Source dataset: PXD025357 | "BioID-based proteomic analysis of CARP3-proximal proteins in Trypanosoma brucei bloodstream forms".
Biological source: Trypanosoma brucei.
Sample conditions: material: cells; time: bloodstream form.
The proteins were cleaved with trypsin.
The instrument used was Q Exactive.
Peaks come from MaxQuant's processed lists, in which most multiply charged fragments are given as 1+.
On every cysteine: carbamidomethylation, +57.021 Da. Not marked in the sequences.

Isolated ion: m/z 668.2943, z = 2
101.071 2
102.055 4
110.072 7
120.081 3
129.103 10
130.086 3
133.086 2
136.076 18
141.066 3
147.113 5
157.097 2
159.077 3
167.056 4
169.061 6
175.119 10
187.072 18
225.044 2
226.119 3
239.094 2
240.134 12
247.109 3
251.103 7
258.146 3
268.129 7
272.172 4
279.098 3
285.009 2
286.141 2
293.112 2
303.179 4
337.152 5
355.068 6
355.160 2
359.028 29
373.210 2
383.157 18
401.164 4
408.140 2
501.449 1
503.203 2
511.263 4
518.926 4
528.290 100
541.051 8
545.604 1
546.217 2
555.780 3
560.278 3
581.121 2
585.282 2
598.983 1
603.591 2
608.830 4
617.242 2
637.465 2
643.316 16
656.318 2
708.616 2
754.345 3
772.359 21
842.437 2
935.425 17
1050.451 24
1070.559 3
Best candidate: EGVDYEDPQQR (99%)
Mods: none | Chemical formula: C55H82N16O23 | Calculated mass: 1334.5739 Da | Matched intensity: 69% | Backbone bonds with an ion: 8 of 10 | Order taken from the database: E1-G2, P8-Q9
Fragment ions: y1 175.119, y2 303.179, y4 528.290, y5 643.316, y6 772.359, y7 935.425, y8 1050.451, b2 187.072, b3 286.141, b4 401.164, y4-NH3 511.263, y6-H2O 754.345, b2-H2O 169.061, b3-H2O 268.129, b4-H2O 383.157, b5-H2O 546.217, a1 102.055, a2 159.077, a3 258.146, internal-GV-CO 129.103, internal-GV 157.097, internal-PQ 226.119, internal-DY-CO 251.103, internal-DY 279.098, internal-YE 293.112, internal-DYE 408.140, imm(Q) 101.071, imm(Y) 136.076